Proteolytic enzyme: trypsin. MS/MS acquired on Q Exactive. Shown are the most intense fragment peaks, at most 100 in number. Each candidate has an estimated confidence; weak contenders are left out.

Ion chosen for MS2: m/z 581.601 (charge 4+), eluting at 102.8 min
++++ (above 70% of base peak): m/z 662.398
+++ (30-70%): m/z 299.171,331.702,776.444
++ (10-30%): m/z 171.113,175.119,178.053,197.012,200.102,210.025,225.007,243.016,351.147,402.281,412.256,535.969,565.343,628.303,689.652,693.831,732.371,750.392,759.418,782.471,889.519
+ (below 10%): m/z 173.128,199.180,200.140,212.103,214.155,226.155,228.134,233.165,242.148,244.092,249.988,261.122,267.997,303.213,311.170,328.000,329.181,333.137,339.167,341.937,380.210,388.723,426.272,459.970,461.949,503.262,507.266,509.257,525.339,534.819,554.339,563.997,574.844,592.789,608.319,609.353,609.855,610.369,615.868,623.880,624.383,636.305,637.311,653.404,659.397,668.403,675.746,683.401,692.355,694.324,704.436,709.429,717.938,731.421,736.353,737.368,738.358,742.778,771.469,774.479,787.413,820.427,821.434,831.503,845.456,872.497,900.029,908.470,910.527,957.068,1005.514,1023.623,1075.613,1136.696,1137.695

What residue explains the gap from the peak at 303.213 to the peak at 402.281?
Spacing 99.068 -> valine (V), residue mass 99.068.

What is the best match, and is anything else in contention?
VAQILKEPKVAASVLNPYVKR
Reliability: 0.99

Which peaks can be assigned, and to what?
175.119 y1 | 303.213 y2 | 402.281 y3 | 565.343 y4 | 662.398 y5 | 331.702 y5^2 | 776.444 y6 | 388.723 y6^2 | 889.519 y7 | 1075.613 y9 | 609.353 y11^2 | 771.469 y14^2 | 900.029 y16^2 | 675.746 y18^3 | 171.113 b2 | 299.171 b3 | 412.256 b4 | 525.339 b5 | 782.471 b7 | 668.403 b13^2 | 717.938 b14^2 | 774.479 b15^2 | 831.503 b16^2 | 759.418 y6-NH3 | 380.210 y6-NH3^2 | 872.497 y7-NH3 | 659.397 b13-H2O^2 | 709.429 b14-NH3^2 | 200.102 internal AQ | 200.140 internal LN-CO | 212.103 internal NP | 214.155 internal QI-CO | 226.155 internal PK | 228.134 internal LN | 242.148 internal QI | 261.122 internal PY | 329.181 internal VAAS | 426.272 internal AQIL

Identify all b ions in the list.
b2, b3, b4, b5, b7, b13, b14, b15 and b16.

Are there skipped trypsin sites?
No cut occurred after K6, K9 and K20, so the count is 3.